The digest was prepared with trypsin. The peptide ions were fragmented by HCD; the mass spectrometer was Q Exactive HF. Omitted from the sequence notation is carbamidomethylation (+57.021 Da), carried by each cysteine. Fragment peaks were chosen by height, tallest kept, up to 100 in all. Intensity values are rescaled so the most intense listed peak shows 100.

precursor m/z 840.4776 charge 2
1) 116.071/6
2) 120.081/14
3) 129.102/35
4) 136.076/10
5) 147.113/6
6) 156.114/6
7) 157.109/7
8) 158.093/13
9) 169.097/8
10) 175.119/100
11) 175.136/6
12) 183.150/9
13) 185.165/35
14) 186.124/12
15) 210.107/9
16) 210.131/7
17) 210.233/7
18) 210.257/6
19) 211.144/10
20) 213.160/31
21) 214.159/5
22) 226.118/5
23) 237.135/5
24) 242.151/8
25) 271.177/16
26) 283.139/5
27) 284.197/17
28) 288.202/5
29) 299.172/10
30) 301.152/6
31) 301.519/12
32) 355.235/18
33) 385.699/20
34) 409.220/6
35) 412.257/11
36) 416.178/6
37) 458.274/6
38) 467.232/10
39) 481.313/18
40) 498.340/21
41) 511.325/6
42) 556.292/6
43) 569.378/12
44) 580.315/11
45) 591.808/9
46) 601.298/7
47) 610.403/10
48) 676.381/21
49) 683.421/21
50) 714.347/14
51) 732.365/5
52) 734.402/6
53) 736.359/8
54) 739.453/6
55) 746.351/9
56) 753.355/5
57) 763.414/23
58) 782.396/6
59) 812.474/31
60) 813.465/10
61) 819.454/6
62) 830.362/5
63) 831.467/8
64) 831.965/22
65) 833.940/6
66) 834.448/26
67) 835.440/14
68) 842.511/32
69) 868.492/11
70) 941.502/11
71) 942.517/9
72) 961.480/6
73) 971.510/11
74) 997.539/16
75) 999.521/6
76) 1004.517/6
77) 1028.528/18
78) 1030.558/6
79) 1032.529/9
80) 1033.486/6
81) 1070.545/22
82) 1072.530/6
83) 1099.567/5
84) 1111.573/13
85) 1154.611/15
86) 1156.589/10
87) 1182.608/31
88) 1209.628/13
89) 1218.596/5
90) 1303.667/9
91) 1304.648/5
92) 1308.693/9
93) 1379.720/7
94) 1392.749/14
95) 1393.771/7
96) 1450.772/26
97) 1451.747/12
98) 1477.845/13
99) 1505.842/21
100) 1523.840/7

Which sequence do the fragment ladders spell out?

Precursor m/z 840.4776, charge 2+, neutral mass 1678.941 Da.

y ladder (C-terminus first), start = water + proton (19.018):
y1 175.119: +156.101 = R
y2 288.202: +113.083 = L/I
y4 498.340: +210.138 = a gap, perhaps L/I + P
y5 569.378: +71.038 = A
y6 683.421: +114.043 = N
y7 812.474: +129.053 = E
y8 941.502: +129.028 = E
y9 1070.545: +129.043 = E
Difference between MH+ and the last y ion: 609.40 = a stretch that the mass alone does not identify

b series (read from the N-terminus; start 1.007, a proton):
b2 213.160: +212.153 = a gap, perhaps L/I + V
b3 284.197: +71.037 = A
b4 355.235: +71.038 = A
b6 610.403: +255.168 = a gap, perhaps R + V
b7 739.453: +129.050 = E
b8 868.492: +129.039 = E
b9 997.539: +129.047 = E
b10 1111.573: +114.034 = N
b11 1182.608: +71.035 = A
b13 1392.749: +210.141 = a gap, perhaps L/I + P
b14 1505.842: +113.093 = L/I
Step from the final b ion to the whole peptide (MH+ - H2O): 156.10 = R

The steps fix {212.153}AA{255.168}EEENA{210.141}LR, where a mass stands for residues that they leave open. Read L as L or I.

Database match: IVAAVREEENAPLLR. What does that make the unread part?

212.153: IV, 212.152 by calculation
255.168: VR, 255.170 by calculation
210.141: PL, 210.137 by calculation
Total: 1678.937 Da calculated, 1678.941 Da from the precursor.

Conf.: 0.99
Annotation:
157.11 y1-H2O
158.09 y1-NH3
169.10 int AP
175.12 y1
183.15 int PL-CO
185.17 a2
211.14 int PL
213.16 b2
242.15 int VAA
271.18 y2-NH3
283.14 int NAP
284.20 b3
288.20 y2
355.24 b4
481.31 y4-NH3
498.34 y4
556.29 b10(2+)
569.38 y5
591.81 b11(2+)
610.40 b6
683.42 y6
734.40 y13(2+)
739.45 b7
812.47 y7
831.47 p-H2O(2+)
831.97 p-NH3(2+)
868.49 b8
941.50 y8
997.54 b9
1070.55 y9
1111.57 b10
1154.61 a11
1182.61 b11
1209.63 y10-NH3
1308.69 y11-NH3
1379.72 y12-NH3
1392.75 b13
1450.77 y13-NH3
1477.85 a14
1505.84 b14
Probably co-isolated: GKDDGKGGDQIFFQGHASPGIYAR (3+), giving b2 186.12, b3 301.15, y3 409.22, b4 416.18, b6 601.30, y6 676.38, y7 763.41, b9 830.36, y8 834.45, y9 971.51, y10 1028.53, y11 1156.59